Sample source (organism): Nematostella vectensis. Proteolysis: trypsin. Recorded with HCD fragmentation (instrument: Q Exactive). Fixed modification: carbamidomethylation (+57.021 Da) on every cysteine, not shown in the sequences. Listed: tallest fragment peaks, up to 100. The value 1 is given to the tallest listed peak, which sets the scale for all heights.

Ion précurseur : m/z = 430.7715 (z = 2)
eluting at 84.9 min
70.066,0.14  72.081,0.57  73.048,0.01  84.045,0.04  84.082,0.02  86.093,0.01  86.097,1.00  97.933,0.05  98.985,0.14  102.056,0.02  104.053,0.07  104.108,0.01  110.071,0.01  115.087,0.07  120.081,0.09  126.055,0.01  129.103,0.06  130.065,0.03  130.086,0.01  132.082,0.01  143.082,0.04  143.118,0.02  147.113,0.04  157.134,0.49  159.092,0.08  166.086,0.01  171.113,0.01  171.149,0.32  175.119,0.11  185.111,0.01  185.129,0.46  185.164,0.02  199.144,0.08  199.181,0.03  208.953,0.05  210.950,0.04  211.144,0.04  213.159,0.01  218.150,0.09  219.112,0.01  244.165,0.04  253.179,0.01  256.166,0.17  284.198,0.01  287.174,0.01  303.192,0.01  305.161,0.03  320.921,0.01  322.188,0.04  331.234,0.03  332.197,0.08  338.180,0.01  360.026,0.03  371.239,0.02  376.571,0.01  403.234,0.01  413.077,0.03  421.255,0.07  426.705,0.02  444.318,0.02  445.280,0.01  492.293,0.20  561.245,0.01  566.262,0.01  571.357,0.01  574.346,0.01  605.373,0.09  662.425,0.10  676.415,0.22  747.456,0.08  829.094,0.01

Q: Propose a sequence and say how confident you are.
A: LAALAVFR, 99%

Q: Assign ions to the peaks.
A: 86.097: imm(L/I), 72.081: imm(V), 157.134: a2, 185.129: b2, 676.415: y6, 492.293: y4, 256.166: b3, 175.119: y1, 120.081: imm(F), 605.373: y5, 747.456: y7, 421.255: y3, 115.087: int(AA-CO), 322.188: y2, 143.082: int(AA), 305.161: y2-NH3, 143.118: int(AV-CO), 303.192: y5^2, 171.113: int(AV), 284.198: int(LAV)

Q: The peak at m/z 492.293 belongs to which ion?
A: m/z 492.293 is identified as y4, representing the last 4 residues (AVFR), charge 1+.

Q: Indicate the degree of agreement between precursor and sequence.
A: The computed m/z is 430.7713; the error is therefore +0.6 ppm.